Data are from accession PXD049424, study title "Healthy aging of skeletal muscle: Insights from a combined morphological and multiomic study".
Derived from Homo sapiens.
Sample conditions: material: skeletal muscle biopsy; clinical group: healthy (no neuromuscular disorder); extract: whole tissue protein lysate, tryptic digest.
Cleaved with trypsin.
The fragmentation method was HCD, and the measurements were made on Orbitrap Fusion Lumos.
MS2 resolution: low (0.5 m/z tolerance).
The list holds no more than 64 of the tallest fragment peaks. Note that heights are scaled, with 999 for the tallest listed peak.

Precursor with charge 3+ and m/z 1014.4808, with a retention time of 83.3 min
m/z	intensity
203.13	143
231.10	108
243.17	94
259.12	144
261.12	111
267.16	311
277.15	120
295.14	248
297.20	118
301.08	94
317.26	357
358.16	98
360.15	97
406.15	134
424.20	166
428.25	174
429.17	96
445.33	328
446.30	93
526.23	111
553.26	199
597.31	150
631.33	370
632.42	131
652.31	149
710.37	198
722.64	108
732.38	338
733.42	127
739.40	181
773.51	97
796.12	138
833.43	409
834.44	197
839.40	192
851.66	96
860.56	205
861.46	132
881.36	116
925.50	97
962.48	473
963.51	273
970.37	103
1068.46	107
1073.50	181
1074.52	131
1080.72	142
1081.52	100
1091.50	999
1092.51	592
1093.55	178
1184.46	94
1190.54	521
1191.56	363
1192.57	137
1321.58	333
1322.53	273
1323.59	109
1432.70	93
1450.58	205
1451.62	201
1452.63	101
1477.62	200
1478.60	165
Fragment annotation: 317.26 = y_3, 445.33 = y_4, 631.33 = y_5, 732.38 = y_6, 833.43 = y_7, 962.48 = y_8, 1091.50 = y_9, 1190.54 = y_10, 1321.58 = y_11, 1450.58 = y_12, 1080.72 = y_19^2, 295.14 = b_2, 424.20 = b_3, 553.26 = b_4, 652.31 = b_5, 881.36 = b_7, 1477.62 = b_13, 739.40 = b_13^2, 796.12 = b_14^2, 860.56 = b_15^2, 243.17 = y_2-NH3, 428.25 = y_4-NH3, 1073.50 = y_9-H2O, 1432.70 = y_12-H2O, 773.51 = y_13-H2O^2, 277.15 = b_2-H2O, 406.15 = b_3-H2O, 267.16 = a_2, 446.30 = y_4 13C, 632.42 = y_5 13C, 733.42 = y_6 13C, 834.44 = y_7 13C, 963.51 = y_8 13C, 1092.51 = y_9 13C, 1191.56 = y_10 13C, 1322.53 = y_11 13C, 1451.62 = y_12 13C, 1478.60 = b_13 13C
Peptide: FFEEVNDPAKNDALEMVEETTWQGLK via the M+1 peak
Estimated probability: 0.90
Elemental formula: C135H202N32O46S; Theoretical neutral mass: 3039.4172 Da; Share of listed intensity explained: 75%; Bonds covered: 16 of 25; Source protein: Very long-chain specific acyl-CoA dehydrogenase, mitochondrial (ACADVL, P49748); Residues: 112-137; Taxon: Homo sapiens; Precursor neutral mass: 3040.421 Da (M+1 peak); Order taken from the database: N6-D7, P8-A13, G24-K26